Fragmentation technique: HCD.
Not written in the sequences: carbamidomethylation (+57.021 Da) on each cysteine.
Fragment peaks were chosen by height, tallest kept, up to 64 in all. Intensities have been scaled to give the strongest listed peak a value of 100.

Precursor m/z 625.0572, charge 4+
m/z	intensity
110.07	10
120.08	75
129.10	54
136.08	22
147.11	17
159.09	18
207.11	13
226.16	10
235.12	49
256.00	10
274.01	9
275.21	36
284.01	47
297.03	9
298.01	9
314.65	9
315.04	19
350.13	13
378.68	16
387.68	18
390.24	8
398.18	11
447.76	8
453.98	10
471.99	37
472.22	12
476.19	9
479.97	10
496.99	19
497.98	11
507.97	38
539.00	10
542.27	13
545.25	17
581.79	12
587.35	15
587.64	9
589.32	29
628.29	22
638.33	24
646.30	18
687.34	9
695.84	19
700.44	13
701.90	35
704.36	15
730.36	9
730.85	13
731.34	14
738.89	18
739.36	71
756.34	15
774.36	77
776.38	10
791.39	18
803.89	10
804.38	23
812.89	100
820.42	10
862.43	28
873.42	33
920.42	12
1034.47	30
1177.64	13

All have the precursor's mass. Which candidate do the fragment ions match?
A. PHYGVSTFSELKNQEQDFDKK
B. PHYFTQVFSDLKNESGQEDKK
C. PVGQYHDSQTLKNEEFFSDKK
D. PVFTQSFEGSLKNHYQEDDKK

Final answer: B, PHYFTQVFSDLKNESGQEDKK. b and y ions that find a matching peak: 6 for A, 21 for B, 3 for C and 3 for D.

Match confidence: secure, 99%
Marked peaks:
  147.11 y1+
  275.21 y2+
  390.24 y3+
  704.36 y6+
  791.39 y7+
  920.42 y8+
  1034.47 y9+
  581.79 y10++
  638.33 y11++
  695.84 y12++
  739.36 y13++
  812.89 y14++
  542.27 y14+++
  862.43 y15++
  235.12 b2+
  398.18 b3+
  545.25 b4+
  646.30 b5+
  774.36 b6+
  387.68 b6++
  873.42 b7+
  129.10 y1-H2O+
  687.34 y6-NH3+
  730.36 y13-H2O++
  730.85 y13-NH3++
  803.89 y14-H2O++
  804.38 y14-NH3++
  628.29 b5-H2O+
  314.65 b5-H2O++
  756.34 b6-H2O+
  378.68 b6-H2O++
  350.13 int(FSD)
  110.07 imm(H)
  120.08 imm(F)
  136.08 imm(Y)
  731.34 y13-NH3++ isotope